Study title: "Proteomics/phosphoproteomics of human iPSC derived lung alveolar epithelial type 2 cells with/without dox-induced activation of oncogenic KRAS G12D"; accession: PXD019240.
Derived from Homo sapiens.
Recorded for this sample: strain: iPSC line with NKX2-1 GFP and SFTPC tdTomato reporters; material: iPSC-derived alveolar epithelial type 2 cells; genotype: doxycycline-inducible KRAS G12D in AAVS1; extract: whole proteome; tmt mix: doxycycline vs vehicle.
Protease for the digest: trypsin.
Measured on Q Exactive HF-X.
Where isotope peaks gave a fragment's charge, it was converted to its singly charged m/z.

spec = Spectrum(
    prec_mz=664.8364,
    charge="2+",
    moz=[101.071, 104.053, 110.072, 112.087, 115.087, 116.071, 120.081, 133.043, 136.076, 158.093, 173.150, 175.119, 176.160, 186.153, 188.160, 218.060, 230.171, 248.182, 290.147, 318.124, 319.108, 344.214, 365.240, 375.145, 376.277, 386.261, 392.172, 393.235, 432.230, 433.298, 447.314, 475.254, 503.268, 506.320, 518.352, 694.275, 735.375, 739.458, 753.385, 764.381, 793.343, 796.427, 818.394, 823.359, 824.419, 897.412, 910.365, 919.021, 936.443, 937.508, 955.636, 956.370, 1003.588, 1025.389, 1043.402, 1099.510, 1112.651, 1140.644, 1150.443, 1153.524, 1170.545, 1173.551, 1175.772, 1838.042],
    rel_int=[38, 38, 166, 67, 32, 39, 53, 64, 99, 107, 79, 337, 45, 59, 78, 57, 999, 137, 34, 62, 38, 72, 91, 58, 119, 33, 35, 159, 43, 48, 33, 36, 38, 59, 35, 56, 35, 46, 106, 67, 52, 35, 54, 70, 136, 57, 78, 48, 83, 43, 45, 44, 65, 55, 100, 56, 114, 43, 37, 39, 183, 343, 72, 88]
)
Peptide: (+229.16)-YIC(+57.02)SALGC(+57.02)R
Confidence: 99%
Lower-ranked matches: none
Modified residues: a TMT 6/10/11-plex tag on the N-terminus, carbamidomethylation on C3 and carbamidomethylation on C8
Calculated mass: 1327.6580 Da
Error: +0.2 ppm
Intensity explained: 47%
Bonds covered: 6 of 8
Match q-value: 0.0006
From protein: Eukaryotic translation initiation factor 2-alpha kinase 3 (EIF2AK3, Q9NZJ5)
Location: 214-222
Neutral mass: 1327.658 Da
Peak annotations: {"imm. R-NH3": 112.087, "imm. C(cam)": 133.043, "imm. Y": 136.076, "y_1-NH3": 158.093, "y_1": 175.119, "intact tag": 230.171, "y_2-NH3": 318.124, "int. C(+57.02)SA": 319.108, "a_1": 365.240, "y_3-NH3": 375.145, "y_3": 392.172, "b_1": 393.235, "b_2": 506.320, "b_4-H2O": 735.375, "b_4": 753.385, "a_5": 796.427, "y_7": 823.359, "b_5": 824.419, "y_8": 936.443, "b_6": 937.508}